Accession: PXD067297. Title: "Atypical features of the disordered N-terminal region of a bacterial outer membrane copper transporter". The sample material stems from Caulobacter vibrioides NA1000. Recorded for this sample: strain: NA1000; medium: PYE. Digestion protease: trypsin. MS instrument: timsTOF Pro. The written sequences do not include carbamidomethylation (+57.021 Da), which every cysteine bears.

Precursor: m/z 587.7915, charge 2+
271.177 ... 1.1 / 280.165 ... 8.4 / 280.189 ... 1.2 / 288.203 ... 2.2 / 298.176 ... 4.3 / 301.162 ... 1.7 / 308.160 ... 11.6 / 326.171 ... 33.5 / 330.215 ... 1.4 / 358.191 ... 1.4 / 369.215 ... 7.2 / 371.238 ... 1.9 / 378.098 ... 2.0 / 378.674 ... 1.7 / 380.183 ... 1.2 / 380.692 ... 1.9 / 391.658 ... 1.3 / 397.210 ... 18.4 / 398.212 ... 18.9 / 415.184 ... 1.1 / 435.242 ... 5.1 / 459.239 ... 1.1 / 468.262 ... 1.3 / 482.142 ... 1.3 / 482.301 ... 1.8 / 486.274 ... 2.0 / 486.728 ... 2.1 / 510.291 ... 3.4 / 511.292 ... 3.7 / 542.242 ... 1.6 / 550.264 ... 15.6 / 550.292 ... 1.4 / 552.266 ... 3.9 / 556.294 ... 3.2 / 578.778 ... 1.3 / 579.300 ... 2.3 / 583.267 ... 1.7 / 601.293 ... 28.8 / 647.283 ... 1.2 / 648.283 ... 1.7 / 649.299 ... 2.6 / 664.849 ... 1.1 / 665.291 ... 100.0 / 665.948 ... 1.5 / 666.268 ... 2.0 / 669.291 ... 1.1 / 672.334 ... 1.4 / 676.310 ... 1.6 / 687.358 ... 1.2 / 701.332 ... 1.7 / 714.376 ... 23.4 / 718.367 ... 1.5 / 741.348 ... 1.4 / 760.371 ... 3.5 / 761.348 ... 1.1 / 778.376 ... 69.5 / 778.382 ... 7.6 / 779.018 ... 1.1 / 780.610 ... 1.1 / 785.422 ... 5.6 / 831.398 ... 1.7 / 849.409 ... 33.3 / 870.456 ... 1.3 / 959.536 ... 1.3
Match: [Gln->pyro-Glu]-QTLALDDM[Oxidation]LR
ID confidence: 0.99
Modifications: cyclisation to pyroglutamate on the N-terminus and oxidation on M8
Mass error: -1.3 ppm
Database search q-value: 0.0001
Protein's organism: Caulobacter vibrioides
Precursor neutral mass: 1173.568 Da
Residues the ladder does not order: Q1-L3, L9-R10
Matched peaks:
271.177 ... 1.1 <y2-NH3> / 280.165 ... 8.4 <unknown> / 280.189 ... 1.2 <unknown> / 288.203 ... 2.2 <y2> / 298.176 ... 4.3 <a3> / 301.162 ... 1.7 <unknown> / 308.160 ... 11.6 <b3-H2O> / 326.171 ... 33.5 <b3> / 330.215 ... 1.4 <unknown> / 358.191 ... 1.4 <unknown> / 369.215 ... 7.2 <a4> / 371.238 ... 1.9 <y3-CH4SO> / 378.098 ... 2.0 <int. DDM[Oxidation]> / 378.674 ... 1.7 <unknown> / 380.183 ... 1.2 <b4-NH3> / 380.692 ... 1.9 <y6-H2O++> / 391.658 ... 1.3 <unknown> / 397.210 ... 18.4 <b4> / 398.212 ... 18.9 <unknown> / 415.184 ... 1.1 <int. ALDD> / 435.242 ... 5.1 <y3> / 459.239 ... 1.1 <unknown> / 468.262 ... 1.3 <unknown> / 482.142 ... 1.3 <unknown> / 482.301 ... 1.8 <unknown> / 486.274 ... 2.0 <unknown> / 486.728 ... 2.1 <unknown> / 510.291 ... 3.4 <b5> / 511.292 ... 3.7 <unknown> / 542.242 ... 1.6 <unknown> / 550.264 ... 15.6 <y4> / 550.292 ... 1.4 <unknown> / 552.266 ... 3.9 <unknown> / 556.294 ... 3.2 <unknown> / 578.778 ... 1.3 <parent-H2O++> / 579.300 ... 2.3 <unknown> / 583.267 ... 1.7 <unknown> / 601.293 ... 28.8 <y5-CH4SO> / 647.283 ... 1.2 <y5-H2O> / 648.283 ... 1.7 <unknown> / 649.299 ... 2.6 <unknown> / 664.849 ... 1.1 <unknown> / 665.291 ... 100.0 <y5> / 665.948 ... 1.5 <unknown> / 666.268 ... 2.0 <unknown> / 669.291 ... 1.1 <unknown> / 672.334 ... 1.4 <unknown> / 676.310 ... 1.6 <unknown> / 687.358 ... 1.2 <unknown> / 701.332 ... 1.7 <unknown> / 714.376 ... 23.4 <y6-CH4SO> / 718.367 ... 1.5 <unknown> / 741.348 ... 1.4 <unknown> / 760.371 ... 3.5 <y6-H2O> / 761.348 ... 1.1 <y6-NH3> / 778.376 ... 69.5 <y6> / 778.382 ... 7.6 <unknown> / 779.018 ... 1.1 <unknown> / 780.610 ... 1.1 <unknown> / 785.422 ... 5.6 <unknown> / 831.398 ... 1.7 <y7-H2O> / 849.409 ... 33.3 <y7> / 870.456 ... 1.3 <unknown> / 959.536 ... 1.3 <unknown>